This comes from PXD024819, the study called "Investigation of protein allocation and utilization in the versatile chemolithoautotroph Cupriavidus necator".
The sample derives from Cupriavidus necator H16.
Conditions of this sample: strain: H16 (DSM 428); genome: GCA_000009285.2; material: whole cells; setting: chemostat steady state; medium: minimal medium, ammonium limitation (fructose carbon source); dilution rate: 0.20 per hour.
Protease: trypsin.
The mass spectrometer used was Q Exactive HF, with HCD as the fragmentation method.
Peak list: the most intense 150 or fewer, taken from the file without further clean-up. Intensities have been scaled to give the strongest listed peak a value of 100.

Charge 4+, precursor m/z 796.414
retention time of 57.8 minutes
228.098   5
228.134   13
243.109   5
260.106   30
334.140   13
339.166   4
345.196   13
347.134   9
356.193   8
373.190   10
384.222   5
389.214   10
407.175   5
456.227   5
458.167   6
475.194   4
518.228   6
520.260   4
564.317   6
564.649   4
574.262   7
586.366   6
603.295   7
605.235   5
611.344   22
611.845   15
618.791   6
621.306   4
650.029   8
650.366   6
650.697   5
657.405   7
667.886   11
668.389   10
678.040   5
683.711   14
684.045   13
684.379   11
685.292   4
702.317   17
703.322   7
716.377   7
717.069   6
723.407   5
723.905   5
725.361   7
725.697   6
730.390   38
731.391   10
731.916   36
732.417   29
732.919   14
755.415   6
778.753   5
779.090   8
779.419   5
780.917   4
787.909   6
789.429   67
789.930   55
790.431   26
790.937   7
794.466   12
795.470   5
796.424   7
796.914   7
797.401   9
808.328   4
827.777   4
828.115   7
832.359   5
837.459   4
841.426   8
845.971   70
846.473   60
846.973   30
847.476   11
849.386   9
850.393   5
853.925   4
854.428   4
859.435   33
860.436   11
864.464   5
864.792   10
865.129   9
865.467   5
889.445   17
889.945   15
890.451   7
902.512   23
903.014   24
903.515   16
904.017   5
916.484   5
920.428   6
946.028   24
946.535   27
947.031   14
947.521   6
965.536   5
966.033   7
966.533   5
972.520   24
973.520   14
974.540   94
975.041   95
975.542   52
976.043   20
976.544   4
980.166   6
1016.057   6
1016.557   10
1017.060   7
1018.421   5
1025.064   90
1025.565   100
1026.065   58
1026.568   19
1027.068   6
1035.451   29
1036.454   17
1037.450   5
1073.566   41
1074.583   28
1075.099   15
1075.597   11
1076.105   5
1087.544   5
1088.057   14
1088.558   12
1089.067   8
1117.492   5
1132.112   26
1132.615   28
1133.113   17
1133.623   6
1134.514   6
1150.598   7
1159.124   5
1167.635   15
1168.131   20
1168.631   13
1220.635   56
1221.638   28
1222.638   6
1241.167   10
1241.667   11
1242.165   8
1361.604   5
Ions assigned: 228.134 [b2] | 243.109 [NQ internal] | 334.140 [FAD internal] | 339.166 [b3-NH3] | 347.134 [QW[Dioxidation] internal] | 356.193 [b3] | 475.194 [QW[Dioxidation]Q internal] | 564.317 [y16^3] | 564.649 [y16^3 M+1] | 574.262 [b4] | 586.366 [y6] | 611.344 [y12^2] | 611.845 [y12^2 M+1] | 650.029 [y19^3] | 650.366 [y19^3 M+1] | 650.697 [y19^3 M+2] | 657.405 [y7] | 667.886 [y13^2] | 668.389 [y13^2 M+1] | 683.711 [y20^3] | 684.045 [y20^3 M+1] | 684.379 [y20^3 M+2] | 685.292 [b5-NH3] | 702.317 [b5] | 703.322 [b5 M+1] | 723.407 [y14-NH3^2] | 723.905 [y14-NH3^2 M+1] | 731.916 [y14^2] | 732.417 [y14^2 M+1] | 732.919 [y14^2 M+2] | 778.753 [y23^3] | 779.090 [y23^3 M+1] | 779.419 [y23^3 M+2] | 780.917 [y15-NH3^2] | 789.429 [y15^2] | 789.930 [y15^2 M+1] | 790.431 [y15^2 M+2] | 790.937 [y15^2 M+3] | 794.466 [y8] | 795.470 [y8 M+1] | 827.777 [y24^3] | 828.115 [y24^3 M+1] | 832.359 [b6-NH3] | 837.459 [y16-NH3^2] | 845.971 [y16^2] | 846.473 [y16^2 M+1] | 846.973 [y16^2 M+2] | 847.476 [y16^2 M+3] | 849.386 [b6] | 850.393 [b6 M+1] | 902.512 [y17^2] | 903.014 [y17^2 M+1] | 903.515 [y17^2 M+2] | 904.017 [y17^2 M+3] | 920.428 [b7] | 946.028 [y18^2] | 946.535 [y18^2 M+1] | 947.031 [y18^2 M+2] | 965.536 [y19-H2O^2] | 966.033 [y19-NH3^2] | 966.533 [y19-NH3^2 M+1] | 974.540 [y19^2] | 975.041 [y19^2 M+1] | 975.542 [y19^2 M+2] | 976.043 [y19^2 M+3] | 1016.057 [y20-H2O^2] | 1016.557 [y20-NH3^2] | 1017.060 [y20-NH3^2 M+1] | 1018.421 [b8-NH3] | 1025.064 [y20^2] | 1025.565 [y20^2 M+1] | 1026.065 [y20^2 M+2] | 1026.568 [y20^2 M+3] | 1035.451 [b8] | 1036.454 [b8 M+1] | 1037.450 [b8 M+2] | 1117.492 [b9-NH3] | 1132.112 [y22^2] | 1132.615 [y22^2 M+1] | 1133.113 [y22^2 M+2] | 1133.623 [y22^2 M+3] | 1134.514 [b9] | 1167.635 [y23^2] | 1168.131 [y23^2 M+1] | 1168.631 [y23^2 M+2] | 1241.167 [y24^2] | 1241.667 [y24^2 M+1] | 1242.165 [y24^2 M+2] | 1361.604 [b12-H2O]
Match: LNQW[Dioxidation]QFADVTGSLIDQLGVRDHAAGVALR, 0.90
PTMs: dioxidation on W4 | Elemental formula: C139H220N42O44 | Theoretical neutral mass: 3181.6269 Da | Share of listed intensity explained: 71% | Cleavages seen: 19 of 28 | From protein: Alkyl hydroperoxide reductase C (H16_A1460, Q0KBM6) | Location: 102-130 | Stretches of unproven order: L1-N2, G18-D21, A24-R29